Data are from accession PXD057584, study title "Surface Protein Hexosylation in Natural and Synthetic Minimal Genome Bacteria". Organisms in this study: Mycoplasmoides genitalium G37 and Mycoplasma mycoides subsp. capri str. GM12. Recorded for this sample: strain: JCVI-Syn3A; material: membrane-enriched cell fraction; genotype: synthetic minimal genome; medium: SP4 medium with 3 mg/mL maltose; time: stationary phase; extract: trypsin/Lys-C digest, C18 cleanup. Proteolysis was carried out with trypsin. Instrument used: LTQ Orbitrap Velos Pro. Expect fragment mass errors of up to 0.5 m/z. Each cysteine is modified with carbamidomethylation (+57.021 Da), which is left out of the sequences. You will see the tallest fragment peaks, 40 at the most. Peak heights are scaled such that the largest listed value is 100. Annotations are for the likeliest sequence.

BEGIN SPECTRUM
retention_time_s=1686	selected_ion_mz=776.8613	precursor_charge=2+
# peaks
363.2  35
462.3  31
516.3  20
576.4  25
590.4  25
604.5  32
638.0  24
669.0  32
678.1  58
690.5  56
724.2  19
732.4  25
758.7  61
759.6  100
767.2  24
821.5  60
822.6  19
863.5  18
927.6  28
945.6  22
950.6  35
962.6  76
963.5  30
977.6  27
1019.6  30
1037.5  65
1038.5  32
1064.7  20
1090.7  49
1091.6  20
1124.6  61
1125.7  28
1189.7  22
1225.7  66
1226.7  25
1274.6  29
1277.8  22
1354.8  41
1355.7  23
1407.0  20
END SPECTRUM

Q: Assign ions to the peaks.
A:
y5: 576.4
y6 +N: 690.5
y7 +M: 821.5
y8 +E: 950.6
y9 +S: 1037.5
y10 +S: 1124.6
y11 +T: 1225.7
y12 +E: 1354.8
y12 2+: 678.1
b5: 516.3
b7 +SE: 732.4
b8 +M: 863.5
b9 +N: 977.6
b10 +S: 1064.7
b12 +NV: 1277.8
y9-H2O: 1019.6
y7 M+1: 822.6
y9 M+1: 1038.5
y10 M+1: 1125.7
y11 M+1: 1226.7
y12 M+1: 1355.7

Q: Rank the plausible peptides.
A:
1. VVETSSEMNSNVEK (0.99)